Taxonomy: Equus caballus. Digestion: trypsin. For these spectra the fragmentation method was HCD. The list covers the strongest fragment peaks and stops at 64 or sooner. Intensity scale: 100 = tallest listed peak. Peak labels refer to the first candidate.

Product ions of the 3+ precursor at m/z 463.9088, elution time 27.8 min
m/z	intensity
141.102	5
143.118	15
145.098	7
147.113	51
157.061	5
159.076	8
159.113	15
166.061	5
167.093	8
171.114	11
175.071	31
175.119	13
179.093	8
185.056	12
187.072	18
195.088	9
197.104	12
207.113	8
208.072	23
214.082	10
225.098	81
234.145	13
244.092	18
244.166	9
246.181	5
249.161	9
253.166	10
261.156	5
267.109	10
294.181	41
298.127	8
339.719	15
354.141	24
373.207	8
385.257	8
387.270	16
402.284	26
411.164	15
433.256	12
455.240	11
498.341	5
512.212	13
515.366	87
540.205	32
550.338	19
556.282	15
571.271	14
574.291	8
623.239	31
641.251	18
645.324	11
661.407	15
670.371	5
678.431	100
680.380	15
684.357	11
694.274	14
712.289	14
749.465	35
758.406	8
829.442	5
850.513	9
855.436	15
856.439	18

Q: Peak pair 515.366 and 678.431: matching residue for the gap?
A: Delta = 163.065; match: tyrosine (Y) (residue mass 163.063).

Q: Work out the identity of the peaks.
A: 147.113 (y1 +K), 246.181 (y2 +V), 402.284 (y3 +R), 515.366 (y4 +I), 678.431 (y5 +Y), 339.719 (y5++), 749.465 (y6 +A), 850.513 (y7 +T), 225.098 (b2 +SH), 354.141 (b3 +E), 411.164 (b4 +G), 540.205 (b5 +E), 641.251 (b6 +T), 712.289 (b7 +A), 385.257 (y3-NH3), 498.341 (y4-NH3), 661.407 (y5-NH3), 623.239 (b6-H2O), 694.274 (b7-H2O), 197.104 (a2), 512.212 (a5), 159.076 (int. EG-CO), 187.072 (int. EG), 267.109 (int. HE), 433.256 (int. YIR)

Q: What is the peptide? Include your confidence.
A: SHEGETAYIRVK 99%

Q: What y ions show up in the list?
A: y1, y2, y3, y4, y5, y6 and y7.

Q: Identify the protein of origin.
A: Serine/arginine-rich splicing factor 1 (SRSF1, F6YHN4), residues 170 to 181.

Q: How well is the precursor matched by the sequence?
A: Expected m/z 463.9089; deviation -0.2 ppm.

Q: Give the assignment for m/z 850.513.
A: The ion observed at m/z 850.513 is y7. It represents the last 7 residues (TAYIRVK), charge 1+.